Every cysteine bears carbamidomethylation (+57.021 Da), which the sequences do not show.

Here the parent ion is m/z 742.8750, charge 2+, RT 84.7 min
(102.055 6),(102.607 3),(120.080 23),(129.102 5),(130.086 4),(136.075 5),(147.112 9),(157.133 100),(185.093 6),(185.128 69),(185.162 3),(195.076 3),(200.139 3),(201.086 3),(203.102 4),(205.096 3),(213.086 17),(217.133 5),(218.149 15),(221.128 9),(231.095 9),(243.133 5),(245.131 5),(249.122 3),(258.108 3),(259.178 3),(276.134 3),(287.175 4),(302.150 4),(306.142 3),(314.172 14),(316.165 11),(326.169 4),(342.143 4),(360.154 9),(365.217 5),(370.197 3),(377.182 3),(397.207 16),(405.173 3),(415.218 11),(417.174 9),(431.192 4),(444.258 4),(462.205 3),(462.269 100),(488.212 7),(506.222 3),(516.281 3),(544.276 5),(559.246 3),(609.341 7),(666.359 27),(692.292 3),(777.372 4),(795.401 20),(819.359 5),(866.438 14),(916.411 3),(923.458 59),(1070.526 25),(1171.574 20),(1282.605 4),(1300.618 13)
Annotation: 147.112: y1 +K | 218.149: y2 +A | 365.217: y3 +F | 462.269: y4 +P | 609.341: y5 +F | 666.359: y6 +G | 795.401: y7 +E | 866.438: y8 +A | 923.458: y9 +G | 1070.526: y10 +F | 1171.574: y11 +T | 1300.618: y12 +E | 185.128: b2 +AI | 314.172: b3 +E | 415.218: b4 +T | 129.102: y1-H2O | 130.086: y1-NH3 | 200.139: y2-H2O | 444.258: y4-H2O | 1282.605: y12-H2O | 397.207: b4-H2O | 544.276: b5-H2O | 157.133: a2 | 201.086: internal-AE | 203.102: internal-ET-CO | 205.096: internal-FG | 213.086: internal-ET-H2O | 221.128: internal-TF-CO | 231.095: internal-ET | 243.133: internal-IE | 249.122: internal-TF | 258.108: internal-GAE | 276.134: internal-FGA | 302.150: internal-GFP | 306.142: internal-TFG | 316.165: internal-PFA | 377.182: internal-TFGA | 405.173: internal-FGAE | 431.192: internal-EGFP | 102.055: imm. E | 120.080: imm. F
Hits:
1. AIETFGAEGFPFAK, secure
Modifications: none
Mass error: +0.5 ppm
Matched intensity: 87%
Cleavages seen: 12 of 13
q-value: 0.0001
Measured neutral mass: 1483.735 Da

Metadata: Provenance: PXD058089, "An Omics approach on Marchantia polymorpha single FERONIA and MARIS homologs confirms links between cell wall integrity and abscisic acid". The sample was sourced from Marchantia polymorpha. Experimental condition: run type: fraction series; material: thallus with rhizoids; pooled conditions: Tak-1, Tak-2, Mpfer-1, Mpmri-1; extract: strong cation exchange fractionation; fraction: SCX fraction 5. Digested with trypsin. Spectra were acquired by HCD fragmentation; the instrument was Q Exactive Plus.